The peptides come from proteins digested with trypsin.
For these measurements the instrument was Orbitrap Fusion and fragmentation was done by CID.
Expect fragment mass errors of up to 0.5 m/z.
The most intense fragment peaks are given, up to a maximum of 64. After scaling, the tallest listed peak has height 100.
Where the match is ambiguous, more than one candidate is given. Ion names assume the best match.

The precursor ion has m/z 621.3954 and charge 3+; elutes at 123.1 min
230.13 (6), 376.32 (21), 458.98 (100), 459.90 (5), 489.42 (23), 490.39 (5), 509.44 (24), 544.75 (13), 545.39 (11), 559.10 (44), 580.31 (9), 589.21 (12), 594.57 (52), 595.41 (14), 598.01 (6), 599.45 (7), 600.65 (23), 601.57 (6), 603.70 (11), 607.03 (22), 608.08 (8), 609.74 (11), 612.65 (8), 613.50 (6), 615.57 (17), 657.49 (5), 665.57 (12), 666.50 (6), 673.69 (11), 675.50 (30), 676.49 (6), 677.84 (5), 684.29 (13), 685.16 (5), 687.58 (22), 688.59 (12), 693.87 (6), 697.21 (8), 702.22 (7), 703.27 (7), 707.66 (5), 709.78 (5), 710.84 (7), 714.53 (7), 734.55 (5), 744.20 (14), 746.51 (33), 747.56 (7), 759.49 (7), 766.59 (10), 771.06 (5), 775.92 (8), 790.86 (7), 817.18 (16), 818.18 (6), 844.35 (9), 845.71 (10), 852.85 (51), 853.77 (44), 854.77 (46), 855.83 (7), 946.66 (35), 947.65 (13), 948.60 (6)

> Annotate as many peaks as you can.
{"376.32": "y1 +K[+229.1629]", "489.42": "y2 +L", "675.50": "y3 +W", "746.51": "y4 +A", "845.71": "y5 +V", "946.66": "y6 +T", "766.59": "y9++ +IK[+229.1629]D", "458.98": "b4++", "509.44": "b5++ +T", "559.10": "b6++ +V", "594.57": "b7++ +A", "687.58": "b8++ +W", "744.20": "b9++ +L", "657.49": "y3-H2O", "615.57": "p-H2O+++", "490.39": "y2 isotope", "676.49": "y3 isotope", "747.56": "y4 isotope", "947.65": "y6 isotope"}

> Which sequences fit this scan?
[+229.1629]-TIK[+229.1629]DTVAWLK[+229.1629], secure

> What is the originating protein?
Merlin (NF2, P35240), residues 67 to 76.

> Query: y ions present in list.
y1, y2, y3, y4, y5, y6 and y9.

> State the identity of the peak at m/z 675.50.
Peak m/z 675.50 -> y3: the last 3 residues (WLK), charge 1+.